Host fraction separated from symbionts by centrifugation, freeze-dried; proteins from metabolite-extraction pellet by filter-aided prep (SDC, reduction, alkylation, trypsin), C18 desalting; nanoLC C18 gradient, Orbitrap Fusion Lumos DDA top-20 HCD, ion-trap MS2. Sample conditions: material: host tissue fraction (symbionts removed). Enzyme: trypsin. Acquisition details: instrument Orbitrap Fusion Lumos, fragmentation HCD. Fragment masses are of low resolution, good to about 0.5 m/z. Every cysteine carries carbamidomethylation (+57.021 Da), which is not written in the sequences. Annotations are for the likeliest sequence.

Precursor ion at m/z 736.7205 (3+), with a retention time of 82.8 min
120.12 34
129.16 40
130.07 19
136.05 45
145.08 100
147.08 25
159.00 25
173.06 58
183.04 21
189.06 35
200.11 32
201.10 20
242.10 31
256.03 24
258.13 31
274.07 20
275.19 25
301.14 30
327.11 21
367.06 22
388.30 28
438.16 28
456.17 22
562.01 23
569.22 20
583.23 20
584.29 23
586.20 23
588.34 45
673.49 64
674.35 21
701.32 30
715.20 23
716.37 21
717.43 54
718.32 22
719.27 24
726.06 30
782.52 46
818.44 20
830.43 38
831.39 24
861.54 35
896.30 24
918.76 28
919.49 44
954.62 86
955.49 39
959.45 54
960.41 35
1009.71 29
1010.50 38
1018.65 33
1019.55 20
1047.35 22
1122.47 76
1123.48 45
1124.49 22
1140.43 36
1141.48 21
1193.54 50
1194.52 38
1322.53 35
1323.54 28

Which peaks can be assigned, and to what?
Imm-Y at 136.05 | a2+ at 145.08 | y1+ at 147.08 | b2+ at 173.06 | y2+ at 275.19 | b3+ at 301.14 | y3+ at 388.30 | y9++ at 562.01 | y5+ at 588.34 | y6+ at 701.32 | y12++ at 726.06 | y13++ at 782.52 | y14++ at 818.44 | y7+ at 830.43 | y7+ isotope at 831.39 | y15++ at 861.54 | y16++ at 918.76 | y17++ at 954.62 | y8+ at 959.45 | y8+ isotope at 960.41 | y18++ at 1018.65 | y9+ at 1122.47 | y9+ isotope at 1123.48 | y10+ at 1193.54 | y10+ isotope at 1194.52 | y11+ at 1322.53 | y11+ isotope at 1323.54

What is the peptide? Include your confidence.
TAQADSALQEAYEEISILKK, 0.99

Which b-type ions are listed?
b2 and b3.

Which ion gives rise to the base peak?
m/z 145.08 corresponds to a2+, i.e. the first 2 residues (TA), charge 1+, minus CO.